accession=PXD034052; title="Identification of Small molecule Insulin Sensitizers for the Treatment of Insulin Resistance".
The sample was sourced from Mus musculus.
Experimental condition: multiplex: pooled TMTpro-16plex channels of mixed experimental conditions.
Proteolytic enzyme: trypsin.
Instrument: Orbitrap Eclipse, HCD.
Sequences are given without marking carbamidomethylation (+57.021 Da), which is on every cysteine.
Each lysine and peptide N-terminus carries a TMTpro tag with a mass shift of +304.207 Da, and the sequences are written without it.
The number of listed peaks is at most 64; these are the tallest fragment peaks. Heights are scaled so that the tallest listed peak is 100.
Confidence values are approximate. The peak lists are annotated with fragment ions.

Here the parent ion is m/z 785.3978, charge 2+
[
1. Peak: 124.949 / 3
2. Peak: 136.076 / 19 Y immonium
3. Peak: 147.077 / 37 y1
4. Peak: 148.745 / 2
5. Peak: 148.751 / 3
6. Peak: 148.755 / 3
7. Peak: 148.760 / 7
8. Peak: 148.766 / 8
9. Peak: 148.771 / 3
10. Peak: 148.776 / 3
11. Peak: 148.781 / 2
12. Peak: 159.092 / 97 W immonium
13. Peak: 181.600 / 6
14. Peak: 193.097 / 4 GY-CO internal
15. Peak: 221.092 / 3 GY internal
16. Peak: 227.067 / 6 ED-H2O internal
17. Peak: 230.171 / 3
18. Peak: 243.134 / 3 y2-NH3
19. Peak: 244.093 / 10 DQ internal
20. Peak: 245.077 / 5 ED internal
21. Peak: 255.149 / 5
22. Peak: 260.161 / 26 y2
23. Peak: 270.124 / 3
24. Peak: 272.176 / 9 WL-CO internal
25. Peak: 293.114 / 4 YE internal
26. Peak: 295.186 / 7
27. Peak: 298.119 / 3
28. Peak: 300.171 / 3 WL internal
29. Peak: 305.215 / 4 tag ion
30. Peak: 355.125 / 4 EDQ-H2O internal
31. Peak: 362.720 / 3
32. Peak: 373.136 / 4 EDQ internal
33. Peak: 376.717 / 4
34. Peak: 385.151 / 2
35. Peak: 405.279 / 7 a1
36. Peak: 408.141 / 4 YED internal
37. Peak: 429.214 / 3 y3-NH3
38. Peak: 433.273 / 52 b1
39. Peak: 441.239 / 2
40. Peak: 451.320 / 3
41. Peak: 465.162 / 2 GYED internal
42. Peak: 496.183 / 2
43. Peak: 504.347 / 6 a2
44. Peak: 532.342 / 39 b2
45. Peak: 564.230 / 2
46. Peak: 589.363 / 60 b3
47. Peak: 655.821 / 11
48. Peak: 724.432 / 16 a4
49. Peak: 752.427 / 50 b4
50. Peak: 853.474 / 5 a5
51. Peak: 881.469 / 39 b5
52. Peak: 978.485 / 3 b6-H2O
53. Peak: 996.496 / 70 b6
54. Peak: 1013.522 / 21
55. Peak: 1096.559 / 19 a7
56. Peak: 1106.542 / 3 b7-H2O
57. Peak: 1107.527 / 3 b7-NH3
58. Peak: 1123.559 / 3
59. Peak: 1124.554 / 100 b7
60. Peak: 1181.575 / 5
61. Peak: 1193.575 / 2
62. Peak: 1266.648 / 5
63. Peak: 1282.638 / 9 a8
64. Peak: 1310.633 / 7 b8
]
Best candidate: QVGYEDQWLQ (99%)
Formula: C65[13C]7H105N15[15N]2O22
Calculated mass: 1568.7796 Da
Error: +0.9 ppm
From protein: Multifunctional procollagen lysine hydroxylase and glycosyltransferase LH3 (Plod3, Q9R0E1)
Taxon: Mus musculus
Cleavage: one end was not made by the enzyme